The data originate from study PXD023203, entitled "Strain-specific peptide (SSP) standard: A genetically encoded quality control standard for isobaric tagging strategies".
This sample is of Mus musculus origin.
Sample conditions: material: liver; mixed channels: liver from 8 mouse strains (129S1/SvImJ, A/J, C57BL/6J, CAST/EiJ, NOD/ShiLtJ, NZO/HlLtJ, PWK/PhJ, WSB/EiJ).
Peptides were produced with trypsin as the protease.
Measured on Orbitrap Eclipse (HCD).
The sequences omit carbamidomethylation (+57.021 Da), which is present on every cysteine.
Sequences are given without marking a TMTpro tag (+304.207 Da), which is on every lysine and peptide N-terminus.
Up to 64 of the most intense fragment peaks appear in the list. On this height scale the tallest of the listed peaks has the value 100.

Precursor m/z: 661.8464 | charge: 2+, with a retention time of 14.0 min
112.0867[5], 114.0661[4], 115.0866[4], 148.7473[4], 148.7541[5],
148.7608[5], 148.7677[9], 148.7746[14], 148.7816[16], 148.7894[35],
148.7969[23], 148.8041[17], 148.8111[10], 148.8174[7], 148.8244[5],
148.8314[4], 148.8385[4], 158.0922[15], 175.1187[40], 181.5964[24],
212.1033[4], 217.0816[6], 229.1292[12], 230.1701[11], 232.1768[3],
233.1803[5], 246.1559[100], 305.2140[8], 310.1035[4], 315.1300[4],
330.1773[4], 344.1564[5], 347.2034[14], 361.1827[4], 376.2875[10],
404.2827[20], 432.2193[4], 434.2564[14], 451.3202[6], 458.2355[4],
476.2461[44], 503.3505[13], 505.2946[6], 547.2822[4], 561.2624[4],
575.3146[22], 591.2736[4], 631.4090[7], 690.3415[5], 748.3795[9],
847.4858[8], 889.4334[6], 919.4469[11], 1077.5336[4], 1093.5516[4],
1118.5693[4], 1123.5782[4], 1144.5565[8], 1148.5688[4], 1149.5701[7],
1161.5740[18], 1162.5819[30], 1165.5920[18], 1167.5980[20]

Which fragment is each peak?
[(112.0867, "R-NH3 immonium"), (158.0922, "y1-NH3+"), (175.1187, "y1+"), (229.1292, "y2-NH3+"), (246.1559, "y2+"), (305.2140, "tag ion"), (315.1300, "internal AQD"), (344.1564, "y3-NH3+"), (361.1827, "y3+"), (434.2564, "b1+"), (505.2946, "b2+"), (575.3146, "y5+"), (690.3415, "y6+"), (748.3795, "b4+"), (889.4334, "y8+"), (1077.5336, "b7+"), (1148.5688, "b8+")]

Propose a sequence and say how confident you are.
EAQDTLDAR
Match confidence: confident

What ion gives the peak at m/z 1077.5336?
The m/z 1077.5336 peak is b7+, meaning the first 7 residues (EAQDTLD), charge 1+.